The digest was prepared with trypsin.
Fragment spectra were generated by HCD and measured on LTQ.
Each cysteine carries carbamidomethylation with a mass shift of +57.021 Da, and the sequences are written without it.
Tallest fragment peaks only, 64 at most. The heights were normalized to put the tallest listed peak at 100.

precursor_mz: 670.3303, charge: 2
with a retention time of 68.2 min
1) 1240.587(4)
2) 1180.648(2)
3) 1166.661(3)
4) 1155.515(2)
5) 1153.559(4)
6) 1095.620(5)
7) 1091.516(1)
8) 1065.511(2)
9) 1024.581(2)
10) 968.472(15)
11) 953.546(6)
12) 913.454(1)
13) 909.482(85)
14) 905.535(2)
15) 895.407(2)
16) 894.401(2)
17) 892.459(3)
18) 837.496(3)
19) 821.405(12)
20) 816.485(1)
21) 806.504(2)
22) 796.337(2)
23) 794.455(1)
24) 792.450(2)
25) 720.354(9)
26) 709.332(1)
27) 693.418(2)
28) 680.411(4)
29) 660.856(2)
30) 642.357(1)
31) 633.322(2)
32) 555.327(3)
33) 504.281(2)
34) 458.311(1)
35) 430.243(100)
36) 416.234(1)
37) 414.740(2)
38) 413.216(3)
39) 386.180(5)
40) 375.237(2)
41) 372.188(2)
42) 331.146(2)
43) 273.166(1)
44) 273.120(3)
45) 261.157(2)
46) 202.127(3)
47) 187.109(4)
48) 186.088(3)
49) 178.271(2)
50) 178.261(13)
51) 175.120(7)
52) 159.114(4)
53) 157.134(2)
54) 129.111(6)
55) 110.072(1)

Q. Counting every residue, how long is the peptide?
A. 12 amino acid residues.

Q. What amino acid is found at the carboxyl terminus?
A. R, that is, arginine.

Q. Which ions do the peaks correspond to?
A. y1 175.120, y3 375.237, y4 504.281, y5 633.322, y6 720.354, y7 821.405, y8 968.472, y10 1153.559, y11 1240.587, b2 187.109, b4 372.188, a2 159.114

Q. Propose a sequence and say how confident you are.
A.
1. VSGQFTSEESLR, 0.99

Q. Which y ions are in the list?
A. y1, y3, y4, y5, y6, y7, y8, y10 and y11.